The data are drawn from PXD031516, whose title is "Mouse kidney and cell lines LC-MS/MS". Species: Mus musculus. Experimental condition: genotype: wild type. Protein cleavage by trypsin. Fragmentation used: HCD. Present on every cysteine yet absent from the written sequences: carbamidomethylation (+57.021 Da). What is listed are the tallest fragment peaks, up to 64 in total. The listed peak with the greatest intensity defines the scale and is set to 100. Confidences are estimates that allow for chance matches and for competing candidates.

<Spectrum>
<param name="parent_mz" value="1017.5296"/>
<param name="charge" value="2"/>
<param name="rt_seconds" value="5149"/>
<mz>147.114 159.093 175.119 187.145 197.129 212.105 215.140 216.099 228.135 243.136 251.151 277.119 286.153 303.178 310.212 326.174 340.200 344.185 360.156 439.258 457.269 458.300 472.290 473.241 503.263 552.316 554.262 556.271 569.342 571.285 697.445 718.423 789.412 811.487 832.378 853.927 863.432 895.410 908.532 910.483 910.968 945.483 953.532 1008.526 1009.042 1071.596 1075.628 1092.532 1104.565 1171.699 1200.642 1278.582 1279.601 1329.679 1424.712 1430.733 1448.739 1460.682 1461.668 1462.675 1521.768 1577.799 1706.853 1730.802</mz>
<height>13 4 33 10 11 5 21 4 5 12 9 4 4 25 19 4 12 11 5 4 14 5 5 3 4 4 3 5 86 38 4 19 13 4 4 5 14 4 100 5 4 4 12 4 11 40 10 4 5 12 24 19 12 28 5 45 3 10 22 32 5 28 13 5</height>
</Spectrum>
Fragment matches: 175.12 -> y1, 472.29 -> y4, 569.34 -> y5, 697.45 -> y6, 811.49 -> y7, 908.53 -> y8, 1071.60 -> y9, 1200.64 -> y10, 1329.68 -> y11, 1430.73 -> y12, 1577.80 -> y13, 789.41 -> y13^2, 1706.85 -> y14, 853.93 -> y14^2, 910.48 -> y15^2, 215.14 -> b2, 457.27 -> b4, 552.32 -> y5-NH3, 197.13 -> b2-H2O, 310.21 -> b3-H2O, 439.26 -> b4-H2O, 187.15 -> a2, 1008.53 -> precursor-H2O^2, 212.11 -> PN internal, 243.14 -> IE internal, 277.12 -> EF internal, 326.17 -> TIE-H2O internal, 340.20 -> PNK internal, 344.19 -> TIE internal, 503.26 -> YPNK internal
Matches:
* LTIEFTEEYPNKPPTVR: 0.99
Calculated mass: 2033.0470 Da | Backbone bonds with an ion: 13 of 16 | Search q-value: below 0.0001 | From protein: Ubiquitin-conjugating enzyme E2 A (Ube2a, Q9Z255) | Organism: Mus musculus | Observed mass: 2033.045 Da | Residues the ladder does not order: L1-T2, P14-V16